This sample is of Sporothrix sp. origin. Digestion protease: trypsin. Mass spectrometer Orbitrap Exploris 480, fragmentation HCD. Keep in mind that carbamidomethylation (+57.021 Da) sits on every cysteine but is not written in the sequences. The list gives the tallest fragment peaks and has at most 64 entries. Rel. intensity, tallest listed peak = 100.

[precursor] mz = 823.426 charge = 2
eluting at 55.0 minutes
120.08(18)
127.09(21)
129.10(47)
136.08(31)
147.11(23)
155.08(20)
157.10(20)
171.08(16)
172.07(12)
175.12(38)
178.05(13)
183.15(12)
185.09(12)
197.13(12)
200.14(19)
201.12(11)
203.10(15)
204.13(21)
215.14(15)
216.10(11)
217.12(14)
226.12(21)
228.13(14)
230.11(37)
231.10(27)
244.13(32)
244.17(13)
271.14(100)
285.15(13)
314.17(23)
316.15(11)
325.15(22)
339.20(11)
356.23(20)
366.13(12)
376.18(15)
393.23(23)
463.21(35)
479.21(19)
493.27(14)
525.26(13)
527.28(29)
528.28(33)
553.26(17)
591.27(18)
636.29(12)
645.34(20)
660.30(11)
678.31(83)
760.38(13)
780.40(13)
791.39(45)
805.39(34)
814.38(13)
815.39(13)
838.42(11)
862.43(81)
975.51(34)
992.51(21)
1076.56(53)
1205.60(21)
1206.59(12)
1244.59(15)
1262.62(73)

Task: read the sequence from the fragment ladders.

For the precursor at m/z 823.426 in charge state 2+, the neutral mass is 1644.837 Da.

y series, read from the C-terminus, starting from water plus a proton (19.018):
y1 147.11: +128.09 = K
y2 204.13: +57.02 = G
y4 376.18: +172.05 = a gap that may be D + G (this step gives no order)
y5 463.21: +87.03 = S
y6 591.27: +128.06 = Q
y7 678.31: +87.04 = S
y8 791.39: +113.08 = L/I
y9 862.43: +71.04 = A
y10 975.51: +113.08 = L/I
y11 1076.56: +101.05 = T
y12 1205.60: +129.04 = E
y13 1262.62: +57.02 = G
Last y -> MH+ (whole peptide): 383.22 = residues not identified by this step

b-ion series, N-terminus onward, starting at 1.007 (a proton):
b(n) 157.10: +156.09 = a gap that may be R, or G + V (this step gives no order)
b(n) 271.14: +114.04 = N

b 271.14 plus y 1262.62 differs from the neutral mass plus two protons by 113.09 = L/I

These singly charged ions give only part of the sequence: [156.09 Da]NLGETLALSQS[172.05 Da]GK. Mass does not tell L from I, so L stands for either.

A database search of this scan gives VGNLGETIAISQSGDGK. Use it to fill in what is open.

VG accounts for the 156.09 gap (calc. 156.090).
GD accounts for the 172.05 gap (calc. 172.048).
Calculated mass 1644.832 Da; observed 1644.837 Da.

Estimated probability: 99%
Matched peaks:
ion	m/z
b3	271.14
y7	678.31
y9	862.43
y13	1262.62
y11	1076.56
a2	129.10
y8	791.39
y5	463.21
y10	975.51
int. ET	231.10
y1	147.11
y2	204.13
y12	1205.60
b2	157.10
int. NL-28	200.14
y6	591.27
b6-17	553.26
y4	376.18
int. ET-28	203.10
int. TI	215.14
int. NL	228.13
int. GNL	285.15
int. TI-18	197.13
int. GN	172.07
int. IS	201.12
int. SQ	216.10